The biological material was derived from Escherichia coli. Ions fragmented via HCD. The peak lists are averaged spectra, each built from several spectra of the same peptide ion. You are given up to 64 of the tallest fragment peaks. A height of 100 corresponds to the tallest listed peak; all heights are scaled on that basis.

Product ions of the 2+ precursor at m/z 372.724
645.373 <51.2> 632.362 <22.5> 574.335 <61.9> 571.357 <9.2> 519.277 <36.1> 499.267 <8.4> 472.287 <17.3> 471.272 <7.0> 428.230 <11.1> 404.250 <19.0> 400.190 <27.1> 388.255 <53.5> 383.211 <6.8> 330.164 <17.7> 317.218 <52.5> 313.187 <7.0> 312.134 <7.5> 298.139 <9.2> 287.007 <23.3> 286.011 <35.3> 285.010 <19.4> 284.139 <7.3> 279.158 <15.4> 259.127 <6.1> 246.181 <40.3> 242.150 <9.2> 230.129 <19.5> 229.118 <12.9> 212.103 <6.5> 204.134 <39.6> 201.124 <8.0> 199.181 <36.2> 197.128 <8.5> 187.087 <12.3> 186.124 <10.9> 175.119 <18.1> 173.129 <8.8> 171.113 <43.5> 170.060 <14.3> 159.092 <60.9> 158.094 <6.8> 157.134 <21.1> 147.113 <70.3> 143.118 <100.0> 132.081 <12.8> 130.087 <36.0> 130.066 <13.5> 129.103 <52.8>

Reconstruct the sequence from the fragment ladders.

With m/z 372.724 and charge 2+, the precursor has a neutral mass of 743.433 Da.

Series: y; read from: C-terminus; start: water plus a proton (19.018):
y1 147.113: +128.095 = K
y2 246.181: +99.068 = V
y3 317.218: +71.037 = A
y4 388.255: +71.037 = A
y5 574.335: +186.080 = W
y6 645.373: +71.038 = A
Remaining mass between the last y ion and MH+: 99.07 = V

Reading the b ions from the N-terminus, with a proton (1.007) as the start:
b2 171.113: +170.106 = tentatively A + V, or G + L/I, order unknown
b4 428.230: +257.117 = tentatively A + W, or E + Q, order unknown
b5 499.267: +71.037 = A
Spacing between the final b ion and MH+ minus water: 227.16 = tentatively K + V, order unknown

matched_peptide = VAWAAVK; calculated_mass = 743.433 Da.

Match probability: 0.99
Peak labels: a2 143.118 | y1 147.113 | y5 574.335 | imm W 159.092 | y4 388.255 | y1-H2O 129.103 | y3 317.218 | y6 645.373 | b2 171.113 | y2 246.181 | y1-NH3 130.087 | y5-NH3++ 279.158 | b4 428.230 | int(AAV) 242.150 | b5 499.267 | a5 471.272